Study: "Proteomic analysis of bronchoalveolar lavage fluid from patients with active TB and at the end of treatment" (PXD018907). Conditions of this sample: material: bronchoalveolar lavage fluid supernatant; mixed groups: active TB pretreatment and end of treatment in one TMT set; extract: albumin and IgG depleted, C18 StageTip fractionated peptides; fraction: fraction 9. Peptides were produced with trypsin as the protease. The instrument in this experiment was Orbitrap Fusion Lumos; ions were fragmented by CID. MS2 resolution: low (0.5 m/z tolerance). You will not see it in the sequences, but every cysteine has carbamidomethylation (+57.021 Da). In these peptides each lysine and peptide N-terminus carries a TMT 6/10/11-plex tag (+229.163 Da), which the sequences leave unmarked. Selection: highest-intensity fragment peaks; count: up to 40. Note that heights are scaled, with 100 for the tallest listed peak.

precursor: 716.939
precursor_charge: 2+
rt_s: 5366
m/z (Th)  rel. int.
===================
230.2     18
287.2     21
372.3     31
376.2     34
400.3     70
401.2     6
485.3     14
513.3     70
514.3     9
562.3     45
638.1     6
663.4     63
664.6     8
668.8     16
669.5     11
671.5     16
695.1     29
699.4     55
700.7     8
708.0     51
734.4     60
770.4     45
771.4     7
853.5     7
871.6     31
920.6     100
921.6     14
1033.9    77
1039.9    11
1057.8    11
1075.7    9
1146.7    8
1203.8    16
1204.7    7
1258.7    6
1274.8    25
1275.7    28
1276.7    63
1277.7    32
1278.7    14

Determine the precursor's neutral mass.
1431.863 Da, calculated as (m/z − 1.00728) × 2.

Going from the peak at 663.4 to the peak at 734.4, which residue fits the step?
Observed difference: 71.0. Matching residue: alanine (A). Residue mass: 71.0.

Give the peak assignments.
376.2: y1 +K, 562.3: y2 +W, 663.4: y3 +T, 734.4: y4 +A, 920.6: y5 +W, 1146.7: y7 +II, 287.2: b1 +G, 400.3: b2 +I, 513.3: b3 +I, 699.4: b4 +W, 770.4: b5 +A, 871.6: b6 +T, 1057.8: b7 +W, 853.5: b6-H2O, 372.3: a2, 485.3: a3, 671.5: a4, 708.0: precursor-H2O++, 401.2: b2 13C, 514.3: b3 13C, 771.4: b5 13C, 921.6: y5 13C

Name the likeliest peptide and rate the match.
1. GIIWATWK: high, 99%

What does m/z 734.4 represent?
It is y4 at m/z 734.4: the last 4 residues (ATWK), charge 1+.